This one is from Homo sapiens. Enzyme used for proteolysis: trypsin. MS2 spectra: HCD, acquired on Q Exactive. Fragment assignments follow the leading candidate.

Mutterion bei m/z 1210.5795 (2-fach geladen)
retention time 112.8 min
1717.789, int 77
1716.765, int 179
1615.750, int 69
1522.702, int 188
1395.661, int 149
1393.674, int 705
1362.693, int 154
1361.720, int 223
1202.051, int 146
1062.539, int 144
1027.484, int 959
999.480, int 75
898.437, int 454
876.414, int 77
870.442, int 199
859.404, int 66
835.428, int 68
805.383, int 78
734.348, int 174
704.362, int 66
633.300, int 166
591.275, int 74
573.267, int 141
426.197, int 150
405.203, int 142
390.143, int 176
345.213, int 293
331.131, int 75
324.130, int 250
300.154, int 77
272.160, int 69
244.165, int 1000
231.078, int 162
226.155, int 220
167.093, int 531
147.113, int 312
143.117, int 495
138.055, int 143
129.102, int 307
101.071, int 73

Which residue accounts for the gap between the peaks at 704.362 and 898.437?
They sit 194.075 apart, and that matches histidine (H) with carbamidomethylation (residue mass 194.080).

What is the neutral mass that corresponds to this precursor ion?
In daltons, 2419.144, from (m/z − 1.00728) × 2.

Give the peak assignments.
mz,ion
147.113,y1
244.165,y2
345.213,y3
633.300,y5
734.348,y6
805.383,y7
876.414,y8
1393.674,y13
1522.702,y14
591.275,b5
704.362,b6
898.437,b7
1027.484,b8
1615.750,b14
129.102,y1-H2O
226.155,y2-H2O
859.404,y8-NH3
426.197,b4-H2O
573.267,b5-H2O
870.442,a7
999.480,a8
1202.051,precursor-NH3++
324.130,H[Carbamidomethyl]E internal
390.143,TC[Carbamidomethyl]Q internal
101.071,imm Q

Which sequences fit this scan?
DLNTFLH[Carbamidomethyl]EPFSSVAATC[Carbamidomethyl]QTPK (90%)

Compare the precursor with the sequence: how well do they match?
Taking 1210.5812 as the calculated m/z, the error equals -1.4 ppm.

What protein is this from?
Ribonuclease 7 (RNASE7, Q9H1E1), residues 67 to 87.